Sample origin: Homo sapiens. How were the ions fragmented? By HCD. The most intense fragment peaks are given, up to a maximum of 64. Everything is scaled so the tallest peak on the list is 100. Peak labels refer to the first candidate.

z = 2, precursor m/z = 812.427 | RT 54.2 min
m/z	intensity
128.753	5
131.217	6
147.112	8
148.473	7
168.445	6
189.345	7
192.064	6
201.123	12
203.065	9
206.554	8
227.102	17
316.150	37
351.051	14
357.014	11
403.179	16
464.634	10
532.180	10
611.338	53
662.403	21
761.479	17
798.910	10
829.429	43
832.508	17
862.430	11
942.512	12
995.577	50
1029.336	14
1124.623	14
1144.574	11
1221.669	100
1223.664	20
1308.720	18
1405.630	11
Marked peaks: 147.112 y1; 201.123 internal LS; 203.065 b2; 227.102 internal PE; 316.150 b3; 403.179 b4; 611.338 y11(2+); 662.403 y6; 761.479 y7; 832.508 y8; 995.577 y9; 1124.623 y10; 1221.669 y11; 1308.720 y12
Best candidate: SDLSPEYAVLTSTIK
Confidence: 0.99
Modified residues: none | Chemical formula: C72H118N16O26 | Share of listed intensity explained: 64% | Cleavages seen: 9 of 14 | Protein's organism: Homo sapiens | Order taken from the database: S1-D2, L10-I14